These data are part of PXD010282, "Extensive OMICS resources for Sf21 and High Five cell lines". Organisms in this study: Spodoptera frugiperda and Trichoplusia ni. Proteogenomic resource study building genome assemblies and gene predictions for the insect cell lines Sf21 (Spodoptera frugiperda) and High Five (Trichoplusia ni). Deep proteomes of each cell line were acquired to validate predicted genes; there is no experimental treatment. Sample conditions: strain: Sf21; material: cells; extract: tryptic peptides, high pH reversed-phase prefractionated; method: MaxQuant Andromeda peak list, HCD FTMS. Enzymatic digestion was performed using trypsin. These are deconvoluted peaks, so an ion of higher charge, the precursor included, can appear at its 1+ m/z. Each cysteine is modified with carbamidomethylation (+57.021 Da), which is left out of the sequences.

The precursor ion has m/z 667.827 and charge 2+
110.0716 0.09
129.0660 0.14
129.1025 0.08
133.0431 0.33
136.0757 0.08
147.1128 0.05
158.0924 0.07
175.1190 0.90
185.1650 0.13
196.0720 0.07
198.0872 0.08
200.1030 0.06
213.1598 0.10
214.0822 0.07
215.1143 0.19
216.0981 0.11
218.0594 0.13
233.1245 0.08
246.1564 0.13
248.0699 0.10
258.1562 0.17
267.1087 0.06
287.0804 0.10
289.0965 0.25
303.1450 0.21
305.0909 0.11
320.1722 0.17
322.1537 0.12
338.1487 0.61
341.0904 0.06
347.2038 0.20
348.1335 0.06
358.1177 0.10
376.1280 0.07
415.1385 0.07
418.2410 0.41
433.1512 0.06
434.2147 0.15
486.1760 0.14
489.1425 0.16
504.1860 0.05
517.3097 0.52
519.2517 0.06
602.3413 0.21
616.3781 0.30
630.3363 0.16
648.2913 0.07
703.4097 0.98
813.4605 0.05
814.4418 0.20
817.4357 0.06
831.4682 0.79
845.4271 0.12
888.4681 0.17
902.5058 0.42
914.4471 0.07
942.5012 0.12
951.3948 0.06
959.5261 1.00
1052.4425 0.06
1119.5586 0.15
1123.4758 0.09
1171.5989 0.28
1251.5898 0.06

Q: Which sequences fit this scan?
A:
1. AGSCGAQSVVATAR | almost certain

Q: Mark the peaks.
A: 959.5261 y10, 703.4097 y7, 175.1190 y1, 831.4682 y8, 517.3097 y5, 902.5058 y9, 418.2410 y4, 133.0431 imm. C(cam), 616.3781 y6, 289.0965 internal CGA, 347.2038 y3, 814.4418 y8-NH3, 1119.5586 y11, 129.0660 b2, 486.1760 b6-H2O, 246.1564 y2, 218.0594 internal CG, 942.5012 y10-NH3, 216.0981 b3, 305.0909 internal GSC, 358.1177 b4-H2O, 248.0699 internal SC, 287.0804 internal GSC-H2O, 198.0872 b3-H2O, 415.1385 b5-H2O, 158.0924 y1-NH3, 376.1280 b4, 433.1512 b5, 348.1335 a4, 200.1030 internal AQ, 813.4605 y8-H2O, 504.1860 b6

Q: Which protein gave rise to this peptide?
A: La-related protein 1 isoform X1 (LOC118281112, A0A9R0E1W7, Spodoptera frugiperda), residues 1283 to 1296.

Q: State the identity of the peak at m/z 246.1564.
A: Identity of m/z 246.1564: y2 - the last 2 residues (AR), charge 1+.